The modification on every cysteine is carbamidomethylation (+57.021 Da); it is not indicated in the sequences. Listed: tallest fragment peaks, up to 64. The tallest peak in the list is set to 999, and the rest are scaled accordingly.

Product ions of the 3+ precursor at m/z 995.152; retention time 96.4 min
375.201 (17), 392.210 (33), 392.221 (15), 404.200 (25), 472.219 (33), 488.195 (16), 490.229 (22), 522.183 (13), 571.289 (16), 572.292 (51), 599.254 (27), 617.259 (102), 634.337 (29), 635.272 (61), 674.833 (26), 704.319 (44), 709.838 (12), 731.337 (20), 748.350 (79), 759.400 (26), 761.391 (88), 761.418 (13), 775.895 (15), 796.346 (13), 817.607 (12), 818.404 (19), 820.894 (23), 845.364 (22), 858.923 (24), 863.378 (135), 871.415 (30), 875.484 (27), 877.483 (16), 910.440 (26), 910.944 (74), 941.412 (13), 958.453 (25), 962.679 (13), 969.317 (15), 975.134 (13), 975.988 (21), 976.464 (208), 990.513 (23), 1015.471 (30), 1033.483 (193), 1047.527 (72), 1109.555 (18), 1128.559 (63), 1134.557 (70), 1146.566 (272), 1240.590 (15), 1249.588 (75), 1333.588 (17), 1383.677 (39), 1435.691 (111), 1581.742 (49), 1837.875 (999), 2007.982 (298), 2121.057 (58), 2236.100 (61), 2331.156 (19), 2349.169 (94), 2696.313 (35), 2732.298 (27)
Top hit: DATM[Oxidation]SILDIGIPTGFSVDSGDLQELSTGK
Reliability: 99%
Alternative assignments: none in contention
Share of listed intensity explained: 81% | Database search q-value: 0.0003 | Stretches of unproven order: D1-T3, M4-S5, P12-F15, L22-Q23, E24-L25, S26-K29
Peak labels: y4 392.210, int(PTGFS) 490.229, b5 522.183, b6-H2O 617.259, y6 634.337, b6 635.272, y13++ 674.833, y14-NH3++ 709.838, b7 748.350, b8-H2O 845.364, b8 863.378, y8 875.484, y18-H2O++ 910.440, b9-H2O 958.453, y19++ 975.988, b9 976.464, y9 990.513, b10-H2O 1015.471, b10 1033.483, y10 1047.527, y22-H2O++ 1109.555, b11-H2O 1128.559, y11 1134.557, b11 1146.566, y12 1249.588, b14-H2O 1383.677, y14 1435.691, y18 1837.875, y20 2007.982, y21 2121.057, y22 2236.100, y23-H2O 2331.156, y23 2349.169, y26 2696.313

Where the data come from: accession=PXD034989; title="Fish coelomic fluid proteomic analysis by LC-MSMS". For digestion, trypsin was used. The instrument was timsTOF Pro.